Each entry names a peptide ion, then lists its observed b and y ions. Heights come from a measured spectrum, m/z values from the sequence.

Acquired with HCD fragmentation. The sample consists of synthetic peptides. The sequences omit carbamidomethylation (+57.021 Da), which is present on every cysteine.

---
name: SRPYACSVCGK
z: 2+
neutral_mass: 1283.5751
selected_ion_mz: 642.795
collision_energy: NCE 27
ms2:
  364.165: 1.000  # y3
  921.425: 0.730  # b8
  1041.449: 0.640  # y9
  204.134: 0.590  # y2
  244.140: 0.530  # b2
  1081.455: 0.410  # b9
  147.113: 0.320  # y1
  1138.477: 0.270  # b10
  521.228: 0.250  # y9++
  822.356: 0.200  # b7
  735.324: 0.150  # b6
  550.265: 0.130  # y5
  575.294: 0.110  # b5
  710.296: 0.110  # y6
  463.233: 0.100  # y4
  504.257: 0.080  # b4
  781.333: 0.080  # y7
  288.150: 0.070  # b5++
  541.231: 0.060  # b9++
  461.216: 0.050  # b8++
  411.682: 0.040  # b7++
  599.279: 0.020  # y10++
  944.396: 0.020  # y8

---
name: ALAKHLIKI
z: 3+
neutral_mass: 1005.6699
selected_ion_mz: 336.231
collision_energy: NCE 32
ms2:
  260.197: 1.000  # y2
  132.102: 0.510  # y1
  411.782: 0.440  # y7++
  623.424: 0.430  # y5
  312.216: 0.350  # y5++
  185.128: 0.320  # b2
  373.281: 0.310  # y3
  486.365: 0.160  # y4
  822.556: 0.120  # y7
  376.263: 0.110  # y6++
  521.319: 0.090  # b5
  634.404: 0.090  # b6
  751.519: 0.080  # y6
  468.324: 0.070  # y8++
  747.488: 0.030  # b7

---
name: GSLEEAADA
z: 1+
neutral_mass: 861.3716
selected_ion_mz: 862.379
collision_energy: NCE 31
ms2:
  587.267: 1.000  # b6
  387.187: 0.786  # b4
  205.082: 0.750  # y2
  516.230: 0.607  # b5
  658.304: 0.589  # b7
  258.145: 0.357  # b3
  276.119: 0.303  # y3
  773.331: 0.303  # b8

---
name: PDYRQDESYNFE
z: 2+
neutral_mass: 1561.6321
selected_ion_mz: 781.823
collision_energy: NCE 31
ms2:
  634.763: 1.000  # b10++
  295.129: 0.980  # y2
  1268.518: 0.760  # b10
  1154.475: 0.540  # b9
  991.412: 0.480  # b8
  496.209: 0.470  # b8++
  904.380: 0.340  # b7
  775.337: 0.330  # b6
  708.297: 0.270  # b11++
  148.060: 0.250  # y1
  577.741: 0.230  # b9++
  213.087: 0.190  # b2
  452.693: 0.190  # b7++
  388.172: 0.130  # b6++
  409.172: 0.120  # y3
  532.251: 0.110  # b4
  660.310: 0.070  # b5
  1350.560: 0.050  # y10
  1465.587: 0.040  # y11
  376.150: 0.030  # b3
  1415.586: 0.030  # b11
  572.235: 0.020  # y4

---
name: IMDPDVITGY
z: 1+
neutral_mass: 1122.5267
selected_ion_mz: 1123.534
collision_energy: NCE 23
ms2:
  784.391: 1.000  # b7
  671.307: 0.820  # b6
  885.439: 0.360  # b8
  764.383: 0.330  # y7
  942.460: 0.220  # b9
  879.409: 0.140  # y8
  572.238: 0.050  # b5
  453.234: 0.030  # y4
  340.150: 0.020  # y3
  360.159: 0.020  # b3
  552.303: 0.020  # y5